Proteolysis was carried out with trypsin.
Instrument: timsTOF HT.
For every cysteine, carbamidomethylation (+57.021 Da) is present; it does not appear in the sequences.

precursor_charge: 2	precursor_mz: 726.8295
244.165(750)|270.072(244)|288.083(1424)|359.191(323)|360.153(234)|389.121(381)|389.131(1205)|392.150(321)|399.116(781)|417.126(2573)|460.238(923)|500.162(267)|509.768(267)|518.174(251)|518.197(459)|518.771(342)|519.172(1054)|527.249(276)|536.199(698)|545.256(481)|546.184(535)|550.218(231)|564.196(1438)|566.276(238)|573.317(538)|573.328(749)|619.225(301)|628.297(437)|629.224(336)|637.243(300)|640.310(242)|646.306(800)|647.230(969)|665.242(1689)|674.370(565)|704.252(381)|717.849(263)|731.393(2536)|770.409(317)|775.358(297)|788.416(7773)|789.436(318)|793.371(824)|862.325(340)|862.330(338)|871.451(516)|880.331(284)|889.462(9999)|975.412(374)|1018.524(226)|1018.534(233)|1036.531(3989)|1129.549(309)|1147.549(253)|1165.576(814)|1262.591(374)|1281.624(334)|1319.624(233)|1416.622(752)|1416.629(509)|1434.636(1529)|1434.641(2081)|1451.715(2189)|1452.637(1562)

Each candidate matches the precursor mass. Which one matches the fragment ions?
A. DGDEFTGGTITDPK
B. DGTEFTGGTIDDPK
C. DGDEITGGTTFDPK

A, i.e. DGDEFTGGTITDPK.

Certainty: very strong, 99%
Labelled peaks: 889.462 -> y9, 788.416 -> y8, 1036.531 -> y10, 417.126 -> b4, 731.393 -> y7, 665.242 -> b6, 564.196 -> b5, 288.083 -> b3, 389.131 -> a4, 647.230 -> b6-H2O, 460.238 -> y4, 1165.576 -> y11, 399.116 -> b4-H2O, 244.165 -> y2, 573.328 -> y5, 536.199 -> a5, 674.370 -> y6, 546.184 -> b5-H2O, 871.451 -> y9-H2O, 704.252 -> b7-H2O, 975.412 -> b10-H2O, 1262.591 -> y12-H2O, 518.771 -> y10²⁺, 862.325 -> b9-H2O, 359.191 -> y3, 770.409 -> y8-H2O, 637.243 -> a6, 880.331 -> b9, 509.768 -> y10-H2O²⁺, 1147.549 -> y11-H2O, 270.072 -> b3-H2O, 1319.624 -> y13-H2O, 1018.524 -> y10-H2O